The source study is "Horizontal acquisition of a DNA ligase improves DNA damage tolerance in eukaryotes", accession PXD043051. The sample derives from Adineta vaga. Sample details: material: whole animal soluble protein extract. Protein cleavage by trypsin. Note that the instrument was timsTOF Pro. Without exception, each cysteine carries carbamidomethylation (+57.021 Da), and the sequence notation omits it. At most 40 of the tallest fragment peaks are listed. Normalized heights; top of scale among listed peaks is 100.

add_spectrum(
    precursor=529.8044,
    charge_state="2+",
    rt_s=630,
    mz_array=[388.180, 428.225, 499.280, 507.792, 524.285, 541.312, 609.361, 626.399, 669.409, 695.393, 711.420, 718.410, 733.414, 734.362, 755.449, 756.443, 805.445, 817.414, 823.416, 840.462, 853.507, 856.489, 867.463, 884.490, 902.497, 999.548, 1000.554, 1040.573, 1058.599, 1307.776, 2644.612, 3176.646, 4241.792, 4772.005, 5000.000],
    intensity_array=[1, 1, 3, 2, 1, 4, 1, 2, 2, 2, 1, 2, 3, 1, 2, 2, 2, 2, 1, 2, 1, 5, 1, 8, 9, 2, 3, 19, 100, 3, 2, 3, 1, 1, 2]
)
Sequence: RPSSLITER
Confidence: 0.99
Alternative assignments: none close
Mods: none; Calculated monoisotopic mass: 1057.5880 Da; Share of listed intensity explained: 69%
Peak annotations: 388.18 y3-NH3, 428.23 b4, 524.29 b5-NH3, 541.31 b5, 718.41 y6, 755.45 b7, 805.45 y7, 856.49 a8, 867.46 b8-NH3, 884.49 b8, 902.50 y8, 1058.60 prec